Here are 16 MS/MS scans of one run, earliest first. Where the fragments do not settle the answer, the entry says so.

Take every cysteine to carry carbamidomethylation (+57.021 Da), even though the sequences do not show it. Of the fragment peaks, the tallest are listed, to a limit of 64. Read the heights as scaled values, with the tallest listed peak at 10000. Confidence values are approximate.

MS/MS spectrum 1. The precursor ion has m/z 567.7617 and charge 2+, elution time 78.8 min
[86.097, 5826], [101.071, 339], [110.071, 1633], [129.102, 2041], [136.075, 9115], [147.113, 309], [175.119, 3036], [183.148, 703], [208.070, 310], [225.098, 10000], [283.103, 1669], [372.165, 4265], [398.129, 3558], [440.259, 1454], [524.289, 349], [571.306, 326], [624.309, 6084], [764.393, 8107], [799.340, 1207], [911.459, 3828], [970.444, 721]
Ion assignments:
  175.12 y1 +R
  624.31 y5
  283.10 b3 +[-17.0265]-QGN
  398.13 b4 +D
  86.10 imm(L/I)
  101.07 imm(Q)
  136.08 imm(Y)
Sequence: [-17.0265]-QGNDIGTQYR, 90%
Backbone bonds with an ion: 4 of 9

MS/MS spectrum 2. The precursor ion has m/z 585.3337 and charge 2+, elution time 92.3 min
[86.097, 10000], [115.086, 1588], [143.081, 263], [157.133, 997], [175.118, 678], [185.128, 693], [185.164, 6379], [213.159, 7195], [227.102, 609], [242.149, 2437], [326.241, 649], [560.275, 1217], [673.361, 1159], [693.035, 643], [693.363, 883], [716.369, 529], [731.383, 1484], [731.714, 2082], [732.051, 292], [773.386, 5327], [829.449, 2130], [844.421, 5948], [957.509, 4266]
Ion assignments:
  175.12 y1 +R
  716.37 y7
  773.39 y8 +G
  844.42 y9 +A
  957.51 y10 +I
  213.16 b2 +IV
  326.24 b3 +I
  185.16 a2
  157.13 int IA-CO
  185.13 int IA
  242.15 int QI
  86.10 imm(L/I)
Sequence: IVIAGGGQIGER, 90%
Backbone bonds with an ion: 5 of 11

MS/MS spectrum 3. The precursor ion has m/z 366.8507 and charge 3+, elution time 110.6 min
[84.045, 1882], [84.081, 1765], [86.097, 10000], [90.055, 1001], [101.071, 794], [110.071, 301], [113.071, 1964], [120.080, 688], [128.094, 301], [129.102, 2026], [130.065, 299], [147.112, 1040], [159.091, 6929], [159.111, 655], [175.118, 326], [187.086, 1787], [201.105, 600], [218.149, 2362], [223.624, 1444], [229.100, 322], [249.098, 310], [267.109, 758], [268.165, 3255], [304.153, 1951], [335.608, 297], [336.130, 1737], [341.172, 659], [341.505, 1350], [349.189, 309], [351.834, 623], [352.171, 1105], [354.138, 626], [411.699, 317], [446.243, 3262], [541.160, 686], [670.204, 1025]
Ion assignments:
  147.11 y1 +K
  218.15 y2 +A
  349.19 y3 +M
  446.24 y4 +P
  223.62 y4 2+
  267.11 b2 +EH
  354.14 b3 +S
  129.10 y1-H2O
  249.10 b2-H2O
  336.13 b3-H2O
  201.11 int PM-CO
  229.10 int PM
  84.05 imm(E-H2O)
  84.08 imm(K-NH3)
  86.10 imm(L/I)
  110.07 imm(H)
  159.09 imm(W)
Sequence: EHSLWPMAK, 99%
Backbone bonds with an ion: 6 of 8

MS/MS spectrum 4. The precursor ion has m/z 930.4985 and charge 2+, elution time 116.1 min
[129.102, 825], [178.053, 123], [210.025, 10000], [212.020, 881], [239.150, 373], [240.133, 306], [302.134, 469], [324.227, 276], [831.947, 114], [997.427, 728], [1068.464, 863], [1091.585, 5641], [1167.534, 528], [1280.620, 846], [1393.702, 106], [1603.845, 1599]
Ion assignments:
  997.43 y10
  1068.46 y11 +A
  1167.53 y12 +V
  1280.62 y13 +I
  1393.70 y14 +I
  1603.85 y16 +PL
  239.15 b2-H2O
  240.13 b2-NH3
  324.23 int PLI
Sequence: KQPLIIVAGADYGQGSSR, 90%
Backbone bonds with an ion: 6 of 17

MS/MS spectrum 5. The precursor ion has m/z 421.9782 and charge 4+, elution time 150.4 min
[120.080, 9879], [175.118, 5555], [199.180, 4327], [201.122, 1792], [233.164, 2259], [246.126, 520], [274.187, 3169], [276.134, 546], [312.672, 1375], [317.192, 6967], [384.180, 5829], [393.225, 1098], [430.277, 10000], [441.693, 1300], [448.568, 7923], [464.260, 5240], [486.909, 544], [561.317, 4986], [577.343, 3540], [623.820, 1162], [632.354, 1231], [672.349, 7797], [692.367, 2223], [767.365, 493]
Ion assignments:
  175.12 y1 +R
  393.23 y3 +AF
  464.26 y4 +A
  577.34 y5 +L
  692.37 y6 +D
  623.82 y10 2+
  672.35 y11 2+ +P
  448.57 y11 3+
  486.91 y12 3+ +D
  199.18 a2
  120.08 imm(F)
Sequence: LLDPNRFHDLAAFR, 99%
Backbone bonds with an ion: 8 of 13

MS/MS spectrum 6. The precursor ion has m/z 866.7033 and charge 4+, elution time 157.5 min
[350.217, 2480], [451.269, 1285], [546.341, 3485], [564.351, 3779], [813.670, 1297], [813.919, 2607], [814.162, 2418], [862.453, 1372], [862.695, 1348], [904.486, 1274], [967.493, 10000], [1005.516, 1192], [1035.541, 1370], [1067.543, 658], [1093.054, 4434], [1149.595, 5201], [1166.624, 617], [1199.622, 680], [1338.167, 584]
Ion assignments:
  1035.54 y19 2+
  1093.05 y20 2+ +D
  1149.60 y21 2+ +I
  1338.17 y24 2+ +DYV
  967.49 y26 3+ +PQ
  813.67 y29 4+ +HTL
  350.22 b3 +VLH
  451.27 b4 +T
  564.35 b5 +L
  904.49 b8 +PQD
  1067.54 b9 +Y
  1166.62 b10 +V
  546.34 b5-H2O
  862.45 p-NH3 4+
  813.92 y29 4+ M+1
Sequence: VLHTLPQDYVIDNQEGVREPLGMSGVRLEAK, 90%
Backbone bonds with an ion: 10 of 30

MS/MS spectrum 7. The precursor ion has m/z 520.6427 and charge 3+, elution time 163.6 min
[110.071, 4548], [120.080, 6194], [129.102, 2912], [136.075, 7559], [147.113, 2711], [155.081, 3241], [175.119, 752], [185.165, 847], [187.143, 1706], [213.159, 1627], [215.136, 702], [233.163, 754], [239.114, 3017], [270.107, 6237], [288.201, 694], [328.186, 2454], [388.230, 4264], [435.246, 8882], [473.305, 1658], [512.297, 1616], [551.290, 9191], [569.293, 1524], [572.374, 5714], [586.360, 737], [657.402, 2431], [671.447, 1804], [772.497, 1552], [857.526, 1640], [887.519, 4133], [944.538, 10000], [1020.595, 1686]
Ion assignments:
  147.11 y1 +K
  586.36 y5
  657.40 y6 +A
  857.53 y8 +SL
  1020.60 y9 +Y
  328.19 b3 +VDL
  129.10 y1-H2O
  136.08 imm(Y)
Sequence: VDLVIYSLASPVRK, 90%
Backbone bonds with an ion: 6 of 13

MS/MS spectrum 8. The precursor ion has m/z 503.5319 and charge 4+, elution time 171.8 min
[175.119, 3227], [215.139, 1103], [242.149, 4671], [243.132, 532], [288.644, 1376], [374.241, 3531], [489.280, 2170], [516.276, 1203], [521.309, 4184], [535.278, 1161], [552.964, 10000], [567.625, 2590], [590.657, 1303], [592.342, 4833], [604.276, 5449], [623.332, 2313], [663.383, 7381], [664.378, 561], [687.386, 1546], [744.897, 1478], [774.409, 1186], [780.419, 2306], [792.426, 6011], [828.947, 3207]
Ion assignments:
  175.12 y1 +R
  516.28 y9 2+
  623.33 y11 2+ +TL
  687.39 y12 2+ +K
  744.90 y13 2+ +D
  780.42 y14 2+ +A
  828.95 y15 2+ +P
  552.96 y15 3+
  590.66 y16 3+ +L
  242.15 b2 +LQ
  215.14 int TL
  243.13 int EL
Sequence: LQLPADKTLAELSGGWRR, 90%
Backbone bonds with an ion: 8 of 17

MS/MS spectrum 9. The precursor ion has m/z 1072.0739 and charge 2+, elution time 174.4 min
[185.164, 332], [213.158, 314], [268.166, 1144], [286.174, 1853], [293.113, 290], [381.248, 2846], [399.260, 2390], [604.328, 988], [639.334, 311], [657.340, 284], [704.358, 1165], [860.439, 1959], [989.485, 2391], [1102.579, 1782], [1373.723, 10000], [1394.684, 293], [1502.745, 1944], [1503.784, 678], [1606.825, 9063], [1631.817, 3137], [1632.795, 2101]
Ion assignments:
  604.33 y6
  1373.72 y14
  1502.75 y15 +E
  1631.82 y16 +E
  286.17 b3 +ALT
  399.26 b4 +L
  268.17 b3-H2O
  381.25 b4-H2O
Sequence: ALTLIEEPSSGSLQIAGTEVK, 90%
Backbone bonds with an ion: 6 of 20

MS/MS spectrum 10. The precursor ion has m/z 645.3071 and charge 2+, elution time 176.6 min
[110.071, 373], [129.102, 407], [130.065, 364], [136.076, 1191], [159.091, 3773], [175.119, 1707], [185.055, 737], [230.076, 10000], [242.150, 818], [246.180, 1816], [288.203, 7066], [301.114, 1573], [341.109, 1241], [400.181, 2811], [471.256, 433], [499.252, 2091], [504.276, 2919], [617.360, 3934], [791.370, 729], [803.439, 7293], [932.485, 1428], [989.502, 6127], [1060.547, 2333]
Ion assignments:
  175.12 y1 +R
  288.20 y2 +L
  504.28 y4 +TD
  617.36 y5 +L
  803.44 y6 +W
  932.49 y7 +E
  989.50 y8 +G
  1060.55 y9 +A
  230.08 b2 +DN
  301.11 b3 +A
  341.11 b4-NH3
  159.09 imm(W)
Sequence: DNAGEWLTDLR, 99%
Backbone bonds with an ion: 8 of 10

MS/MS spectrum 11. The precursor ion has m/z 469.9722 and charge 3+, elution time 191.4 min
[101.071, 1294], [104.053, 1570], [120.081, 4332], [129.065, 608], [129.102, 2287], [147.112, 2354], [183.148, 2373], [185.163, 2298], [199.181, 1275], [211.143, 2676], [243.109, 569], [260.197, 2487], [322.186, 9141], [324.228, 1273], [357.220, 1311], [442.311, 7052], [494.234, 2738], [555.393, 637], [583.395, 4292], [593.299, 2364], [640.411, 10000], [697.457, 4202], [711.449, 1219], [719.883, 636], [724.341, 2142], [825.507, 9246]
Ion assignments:
  147.11 y1 +K
  260.20 y2 +L
  697.46 y6
  357.22 b3 +RLS
  583.40 b5 +LL
  640.41 b6 +G
  711.45 b7 +A
  825.51 b8 +N
  129.10 y1-H2O
  555.39 a5
  101.07 int GA-CO
  129.07 int GA
  183.15 int LP-CO
  211.14 int LP
  243.11 int GAN
  324.23 int LPL
Sequence: RLSLLGANLPLLK, 99%
Backbone bonds with an ion: 7 of 12

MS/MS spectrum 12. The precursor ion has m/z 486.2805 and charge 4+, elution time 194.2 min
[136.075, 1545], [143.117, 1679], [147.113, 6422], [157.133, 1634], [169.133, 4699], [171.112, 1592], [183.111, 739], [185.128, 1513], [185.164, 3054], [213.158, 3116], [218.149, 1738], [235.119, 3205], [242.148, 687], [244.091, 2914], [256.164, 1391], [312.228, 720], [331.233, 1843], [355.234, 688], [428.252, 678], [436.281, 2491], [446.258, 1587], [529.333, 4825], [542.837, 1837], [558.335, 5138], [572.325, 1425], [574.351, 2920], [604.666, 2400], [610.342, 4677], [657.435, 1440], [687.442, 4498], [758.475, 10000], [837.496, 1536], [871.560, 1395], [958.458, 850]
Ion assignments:
  147.11 y1 +K
  218.15 y2 +A
  331.23 y3 +L
  446.26 y4 +D
  574.35 y5 +K
  687.44 y6 +L
  758.48 y7 +A
  871.56 y8 +I
  436.28 y8 2+
  542.84 y11 2+ +AAA
  572.33 y16 3+
  610.34 y17 3+ +N
  428.25 y4-H2O
  157.13 int IA-CO
  185.13 int IA
  244.09 int NE
  256.16 int IAA
Sequence: INEEMKIAAAIALKDLAK, 99%
Backbone bonds with an ion: 11 of 17

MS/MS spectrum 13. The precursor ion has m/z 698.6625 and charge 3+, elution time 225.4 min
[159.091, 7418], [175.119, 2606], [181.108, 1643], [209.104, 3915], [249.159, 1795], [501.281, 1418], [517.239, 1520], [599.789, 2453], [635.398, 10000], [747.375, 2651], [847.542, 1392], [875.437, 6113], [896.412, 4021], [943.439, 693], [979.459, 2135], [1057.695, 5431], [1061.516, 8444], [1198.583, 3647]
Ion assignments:
  175.12 y1 +R
  747.38 y6
  875.44 y7 +Q
  1061.52 y8 +W
  1198.58 y9 +H
  599.79 y9 2+
  943.44 y14 2+
  209.10 b2 +HA
  896.41 b7
  517.24 b8 2+ +H
  181.11 a2
  159.09 imm(W)
Sequence: HADSWWLHWQSWLGER, 90%
Backbone bonds with an ion: 6 of 15

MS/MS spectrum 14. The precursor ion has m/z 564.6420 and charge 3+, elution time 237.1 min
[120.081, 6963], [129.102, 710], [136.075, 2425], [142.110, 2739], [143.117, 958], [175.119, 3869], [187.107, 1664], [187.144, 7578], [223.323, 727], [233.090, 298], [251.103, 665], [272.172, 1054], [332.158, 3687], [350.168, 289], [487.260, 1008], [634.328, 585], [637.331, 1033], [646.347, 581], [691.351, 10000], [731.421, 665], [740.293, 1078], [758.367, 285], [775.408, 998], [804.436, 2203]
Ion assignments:
  175.12 y1 +R
  272.17 y2 +P
  487.26 y4 +SQ
  634.33 y5 +F
  691.35 y6 +G
  804.44 y7 +L
  646.35 b5
  775.41 b6 +E
  758.37 b6-NH3
  120.08 imm(F)
  136.08 imm(Y)
Sequence: QLYLQELLGFSQPR, 99%
Backbone bonds with an ion: 8 of 13

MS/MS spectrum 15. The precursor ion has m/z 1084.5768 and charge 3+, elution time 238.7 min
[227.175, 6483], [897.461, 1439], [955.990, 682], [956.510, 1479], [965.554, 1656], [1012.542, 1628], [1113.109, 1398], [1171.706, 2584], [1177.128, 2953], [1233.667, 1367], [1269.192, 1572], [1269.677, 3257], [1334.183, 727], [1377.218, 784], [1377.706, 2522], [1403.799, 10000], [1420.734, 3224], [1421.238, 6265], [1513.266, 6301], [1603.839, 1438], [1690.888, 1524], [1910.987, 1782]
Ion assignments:
  965.55 y8
  1403.80 y12
  1690.89 y15 +SAE
  1910.99 y17 +GY
  955.99 y17 2+
  1012.54 y18 2+ +L
  1177.13 y21 2+ +ESI
  1233.67 y22 2+ +I
  1269.19 y23 2+ +A
  1377.22 y25 2+ +SE
  1420.73 y26 2+ +S
  1513.27 y28 2+ +GQ
  227.18 b2 +II
  1421.24 y26 2+ M+1
Sequence: IIGQSSEAIESILGYSAEPELVHRDNLVLV, 90%
Backbone bonds with an ion: 11 of 29

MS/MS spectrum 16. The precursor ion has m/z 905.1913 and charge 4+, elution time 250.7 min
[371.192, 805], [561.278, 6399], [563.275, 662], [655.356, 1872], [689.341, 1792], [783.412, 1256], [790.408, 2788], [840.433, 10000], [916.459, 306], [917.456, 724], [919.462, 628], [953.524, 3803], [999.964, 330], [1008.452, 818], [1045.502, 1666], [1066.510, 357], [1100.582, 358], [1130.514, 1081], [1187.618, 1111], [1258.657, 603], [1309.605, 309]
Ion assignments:
  655.36 y5
  783.41 y6 +Q
  840.43 y7 +G
  953.52 y8 +I
  1100.58 y9 +F
  1187.62 y10 +S
  1258.66 y11 +A
  916.46 y23 3+
  371.19 b3 +LEQ
  1008.45 b16 2+
  1130.51 b18 2+ +PF
Sequence: LEQWDTPYNLYHEPQTPFVASFIGQGYFIR selected as M+1, 80%; LEQWDTPYNLYHEPLTPYVASFIGQGYFIR, 10%

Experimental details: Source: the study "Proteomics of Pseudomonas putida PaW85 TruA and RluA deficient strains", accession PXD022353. The material is from Pseudomonas putida KT2440. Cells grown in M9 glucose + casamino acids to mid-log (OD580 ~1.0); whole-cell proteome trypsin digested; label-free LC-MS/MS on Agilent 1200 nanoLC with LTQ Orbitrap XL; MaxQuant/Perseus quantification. Proteins were digested with trypsin. Note that the instrument was LTQ Orbitrap XL.